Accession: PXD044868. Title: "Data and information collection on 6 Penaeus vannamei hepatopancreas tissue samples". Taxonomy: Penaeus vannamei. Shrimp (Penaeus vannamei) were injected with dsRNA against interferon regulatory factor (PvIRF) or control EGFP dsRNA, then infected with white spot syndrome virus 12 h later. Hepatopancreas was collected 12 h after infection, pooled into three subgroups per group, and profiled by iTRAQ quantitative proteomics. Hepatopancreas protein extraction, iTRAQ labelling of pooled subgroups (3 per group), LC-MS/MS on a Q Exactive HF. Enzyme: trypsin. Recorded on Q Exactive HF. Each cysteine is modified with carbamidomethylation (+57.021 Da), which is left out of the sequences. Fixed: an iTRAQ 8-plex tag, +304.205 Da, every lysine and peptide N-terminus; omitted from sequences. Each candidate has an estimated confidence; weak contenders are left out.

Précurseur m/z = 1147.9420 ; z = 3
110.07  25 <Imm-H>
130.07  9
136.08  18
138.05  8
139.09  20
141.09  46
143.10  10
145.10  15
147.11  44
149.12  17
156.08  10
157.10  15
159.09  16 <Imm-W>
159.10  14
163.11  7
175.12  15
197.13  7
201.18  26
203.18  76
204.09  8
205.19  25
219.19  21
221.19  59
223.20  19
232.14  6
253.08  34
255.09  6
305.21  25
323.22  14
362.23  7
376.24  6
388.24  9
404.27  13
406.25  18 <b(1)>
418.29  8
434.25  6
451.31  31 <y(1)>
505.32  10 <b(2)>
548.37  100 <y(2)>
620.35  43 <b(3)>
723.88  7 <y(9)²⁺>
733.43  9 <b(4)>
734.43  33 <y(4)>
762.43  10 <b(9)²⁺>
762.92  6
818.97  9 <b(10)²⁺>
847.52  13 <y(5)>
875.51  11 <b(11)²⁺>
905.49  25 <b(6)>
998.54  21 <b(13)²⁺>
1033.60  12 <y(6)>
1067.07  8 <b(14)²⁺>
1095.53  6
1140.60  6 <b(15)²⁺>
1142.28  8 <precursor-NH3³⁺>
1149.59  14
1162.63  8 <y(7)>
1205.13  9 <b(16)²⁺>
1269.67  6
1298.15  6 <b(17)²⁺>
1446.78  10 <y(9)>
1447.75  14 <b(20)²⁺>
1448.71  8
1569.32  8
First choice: TVDLGDKGEIIMDHFEWLGEPK, 0.90
Mods: only the fixed ones
Theoretical neutral mass: 3440.8418 Da
Precursor error: -10.9 ppm
Bonds covered: 16 of 21
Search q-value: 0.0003
Species: Penaeus vannamei